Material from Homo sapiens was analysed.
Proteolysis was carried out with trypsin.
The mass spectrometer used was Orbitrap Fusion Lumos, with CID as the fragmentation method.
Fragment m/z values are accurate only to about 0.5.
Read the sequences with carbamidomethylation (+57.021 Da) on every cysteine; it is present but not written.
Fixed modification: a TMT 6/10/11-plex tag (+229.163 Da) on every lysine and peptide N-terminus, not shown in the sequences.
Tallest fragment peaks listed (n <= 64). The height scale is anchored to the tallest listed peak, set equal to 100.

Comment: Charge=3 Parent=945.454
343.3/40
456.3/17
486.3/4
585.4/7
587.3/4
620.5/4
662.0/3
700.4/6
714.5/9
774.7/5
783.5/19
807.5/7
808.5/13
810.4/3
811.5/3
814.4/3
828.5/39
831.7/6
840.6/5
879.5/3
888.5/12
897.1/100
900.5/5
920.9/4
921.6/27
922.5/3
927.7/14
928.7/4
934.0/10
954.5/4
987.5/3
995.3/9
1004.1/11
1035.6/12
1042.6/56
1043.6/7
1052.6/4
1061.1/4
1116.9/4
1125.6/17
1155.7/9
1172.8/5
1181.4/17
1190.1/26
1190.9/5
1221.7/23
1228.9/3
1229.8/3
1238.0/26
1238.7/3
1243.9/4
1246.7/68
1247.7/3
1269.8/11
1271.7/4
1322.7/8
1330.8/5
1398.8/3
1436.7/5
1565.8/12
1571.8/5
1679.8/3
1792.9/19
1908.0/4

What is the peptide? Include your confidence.
EFNGMINGETNENIDVNEELPAR 99%

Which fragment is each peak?
b14^2 (897.1) | b20^2 (1246.7) | y9 (1042.6) | y3 (343.3) | y7 (828.5) | b6 (921.6) | b19^2 (1190.1) | b9 (1221.7) | b12^2 (783.5) | b14 (1792.9) | b18^2 (1125.6) | b19-H2O^2 (1181.4) | y4 (456.3) | y8 (927.7) | b5 (808.5) | b7 (1035.6) | b12 (1565.8) | y11 (1269.8) | b16^2 (1004.1) | y6 (714.5) | y10 (1155.7) | b16-H2O^2 (995.3) | b10 (1322.7) | y5 (585.4) | y9 13C (1043.6) | y14^2 (807.5) | b13^2 (840.6) | b11 (1436.7) | y16^2 (900.5) | b22^2 (1330.8) | b17^2 (1061.1) | b15^2 (954.5) | b3 (620.5) | b15 (1908.0) | y8 13C (928.7) | b6 13C (922.5) | y22-H2O^2 (1229.8) | b13 (1679.8) | b10^2 (662.0) | y12 (1398.8) | y22^2 (1238.7) | y7-NH3 (811.5) | y7-H2O (810.4)

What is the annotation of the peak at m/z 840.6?
The ion b13^2 gives the peak at m/z 840.6; it corresponds to the first 13 residues (EFNGMINGETNEN), charge 2+.

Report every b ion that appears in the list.
b3, b5, b6, b7, b9, b10, b11, b12, b13, b14, b15, b16, b17, b18, b19, b20 and b22.

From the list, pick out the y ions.
y3, y4, y5, y6, y7, y8, y9, y10, y11, y12, y14, y16 and y22.